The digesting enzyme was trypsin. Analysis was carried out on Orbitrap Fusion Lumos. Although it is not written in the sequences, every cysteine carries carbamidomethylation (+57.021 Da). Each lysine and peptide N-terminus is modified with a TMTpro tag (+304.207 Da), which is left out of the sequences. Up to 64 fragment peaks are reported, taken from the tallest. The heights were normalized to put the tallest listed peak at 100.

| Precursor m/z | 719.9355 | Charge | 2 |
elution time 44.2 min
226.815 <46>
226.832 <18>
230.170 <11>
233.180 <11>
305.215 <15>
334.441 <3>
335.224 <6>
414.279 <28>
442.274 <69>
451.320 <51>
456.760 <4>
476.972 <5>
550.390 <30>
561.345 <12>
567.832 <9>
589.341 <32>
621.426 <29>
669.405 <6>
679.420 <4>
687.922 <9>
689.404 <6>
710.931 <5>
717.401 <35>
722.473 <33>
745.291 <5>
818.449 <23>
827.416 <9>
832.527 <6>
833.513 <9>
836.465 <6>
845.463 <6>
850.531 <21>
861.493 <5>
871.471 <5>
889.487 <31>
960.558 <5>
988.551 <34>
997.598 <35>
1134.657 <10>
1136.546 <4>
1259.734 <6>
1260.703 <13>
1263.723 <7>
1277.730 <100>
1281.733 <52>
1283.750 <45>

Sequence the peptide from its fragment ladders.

The precursor at m/z 719.9355, charge 2+, has a neutral mass of 1437.856 Da.

The y series goes from the C-terminus, and its starting value is water plus a proton (19.018):
y1 451.320: +432.302 = K(+304.21)
y2 550.390: +99.070 = V
y3 621.426: +71.036 = A
y4 722.473: +101.047 = T
y5 850.531: +128.058 = Q
y6 997.598: +147.067 = F
Taking the last y ion from MH+ leaves 441.27 = H with the terminal +304.21

Start at 1.007 (a proton) and follow the b series from the N-terminus:
b1 442.274: +441.267 = H with the terminal +304.21
b2 589.341: +147.067 = F
b3 717.401: +128.060 = Q
b4 818.449: +101.048 = T
b5 889.487: +71.038 = A
b6 988.551: +99.064 = V
Spacing between the final b ion and MH+ minus water: 432.30 = K(+304.21)

The matched peptide is HFQTAVK, calculated mass 1437.859 Da.

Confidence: 99%
Labelled peaks: 305.215 is cleaved tag; 414.279 is a1; 442.274 is b1; 451.320 is y1; 550.390 is y2; 561.345 is a2; 589.341 is b2; 621.426 is y3; 689.404 is a3; 710.931 is prec-18^2+; 717.401 is b3; 722.473 is y4; 818.449 is b4; 832.527 is y5-18; 833.513 is y5-17; 850.531 is y5; 861.493 is a5; 871.471 is b5-18; 889.487 is b5; 960.558 is a6; 988.551 is b6; 997.598 is y6